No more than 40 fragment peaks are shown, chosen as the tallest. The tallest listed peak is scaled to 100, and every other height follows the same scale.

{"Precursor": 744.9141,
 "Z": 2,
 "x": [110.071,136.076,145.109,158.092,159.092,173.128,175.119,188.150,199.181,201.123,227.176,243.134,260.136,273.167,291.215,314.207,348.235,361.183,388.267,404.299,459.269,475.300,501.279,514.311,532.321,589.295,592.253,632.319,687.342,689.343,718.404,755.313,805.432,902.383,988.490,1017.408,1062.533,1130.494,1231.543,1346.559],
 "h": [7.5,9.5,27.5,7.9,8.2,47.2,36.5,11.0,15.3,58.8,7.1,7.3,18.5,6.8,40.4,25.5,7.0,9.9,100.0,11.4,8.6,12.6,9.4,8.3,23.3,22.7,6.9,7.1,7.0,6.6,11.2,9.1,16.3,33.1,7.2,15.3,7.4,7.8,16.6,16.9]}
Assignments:
| m/z | ion |
|---|---|
| 291.215 | y1 +K(+144.10) |
| 388.267 | y2 +P |
| 475.300 | y3 +S |
| 532.321 | y4 +G |
| 718.404 | y5 +W |
| 805.432 | y6 +S |
| 1062.533 | y8 +EQ |
| 201.123 | b2 +TV |
| 314.207 | b3 +I |
| 514.311 | y4-H2O |
| 173.128 | a2 |
| 199.181 | int(II-CO) |
| 227.176 | int(II) |
| 243.134 | int(IE) |
| 159.092 | immonium W |
| 145.109 | whole tag |
Leading candidate: TVIIEQSWGSPK(+144.10)
Match confidence: firm
Alternative assignments: none
Calculated monoisotopic mass: 1487.8106 Da
Precursor mass error: +2.1 ppm
Intensity explained: 58%
Bonds covered: 9 of 11
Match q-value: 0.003
Source protein: 60 kDa heat shock protein, mitochondrial (Hspd1, P63038)
Organism: Mus musculus
Precursor neutral mass: 1487.814 Da
Order not fixed by the main ion series: T1-V2, E5-Q6

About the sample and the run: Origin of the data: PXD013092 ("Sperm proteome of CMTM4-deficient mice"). The origin of the sample is Mus musculus. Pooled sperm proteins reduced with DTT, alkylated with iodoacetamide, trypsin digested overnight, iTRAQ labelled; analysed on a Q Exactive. Sample conditions: material: sperm; itraq mix: Cmtm4 knockout and wild type. Digest: trypsin. Data were collected on Q Exactive.